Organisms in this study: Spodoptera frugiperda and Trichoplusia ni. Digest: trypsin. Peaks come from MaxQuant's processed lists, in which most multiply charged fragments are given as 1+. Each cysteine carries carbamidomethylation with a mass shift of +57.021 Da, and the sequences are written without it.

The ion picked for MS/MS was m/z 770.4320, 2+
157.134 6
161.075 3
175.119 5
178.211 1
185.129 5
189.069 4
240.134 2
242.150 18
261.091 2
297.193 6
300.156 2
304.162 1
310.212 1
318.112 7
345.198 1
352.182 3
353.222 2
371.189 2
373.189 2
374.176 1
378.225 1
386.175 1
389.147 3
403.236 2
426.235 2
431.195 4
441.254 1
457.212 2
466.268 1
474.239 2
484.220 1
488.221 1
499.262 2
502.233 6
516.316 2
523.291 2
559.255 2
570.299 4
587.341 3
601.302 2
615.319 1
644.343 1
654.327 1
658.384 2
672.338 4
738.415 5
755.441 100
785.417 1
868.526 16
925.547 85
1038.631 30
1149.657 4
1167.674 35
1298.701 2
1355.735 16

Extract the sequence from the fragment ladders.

The neutral mass of the precursor (m/z 770.4320, 2+) is 1538.849 Da.

Series: y; read from: C-terminus; start: water plus a proton (19.018):
y1 175.119: +156.101 = R
y2 304.162: +129.043 = E
y4 516.316: +212.154 = a gap (could be L/I + V, in either order)
y6 658.384: +142.068 = a mass that would fit A + A
y7 755.441: +97.057 = P
y8 868.526: +113.085 = L/I
y9 925.547: +57.021 = G
y10 1038.631: +113.084 = L/I
y11 1167.674: +129.043 = E
y12 1298.701: +131.027 = M
y13 1355.735: +57.034 = G
From: last y ion; to: whole peptide (MH+); difference: 184.12 = a gap (could be A + L/I, in either order)

Reading from the N-terminal end, the b series starts at a proton (1.007):
b2 185.129: +184.122 = a gap (could be A + L/I, in either order)
b3 242.150: +57.021 = G
b4 373.189: +131.039 = M
b5 502.233: +129.044 = E
b6 615.319: +113.086 = L/I
b7 672.338: +57.019 = G
b8 785.417: +113.079 = L/I

So far the sequence reads {184.122}GMELGLP{142.068}{212.154}ER, with masses in place of the unread parts. I and L are not distinguished.

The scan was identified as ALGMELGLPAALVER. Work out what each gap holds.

184.122 = AL (calculated 184.121)
142.068 = AA (calculated 142.074)
212.154 = LV (calculated 212.152)
Calculated mass 1538.849 Da; observed 1538.849 Da.

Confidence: confident
Marked peaks:
m/z 157.134: a2
m/z 161.075: int(GM-CO)
m/z 175.119: y1
m/z 185.129: b2
m/z 189.069: int(GM)
m/z 240.134: int(PAA)
m/z 242.150: b3
m/z 261.091: int(ME)
m/z 300.156: int(ELG)
m/z 304.162: y2
m/z 318.112: int(GME)
m/z 345.198: a4
m/z 373.189: b4
m/z 374.176: int(MEL)
m/z 378.225: y7(2+)
m/z 431.195: int(LGME)
m/z 474.239: a5
m/z 484.220: b5-H2O
m/z 502.233: b5
m/z 516.316: y4
m/z 615.319: b6
m/z 644.343: a7
m/z 654.327: b7-H2O
m/z 658.384: y6
m/z 672.338: b7
m/z 738.415: y7-NH3
m/z 755.441: y7
m/z 785.417: b8
m/z 868.526: y8
m/z 925.547: y9
m/z 1038.631: y10
m/z 1149.657: y11-H2O
m/z 1167.674: y11
m/z 1298.701: y12
m/z 1355.735: y13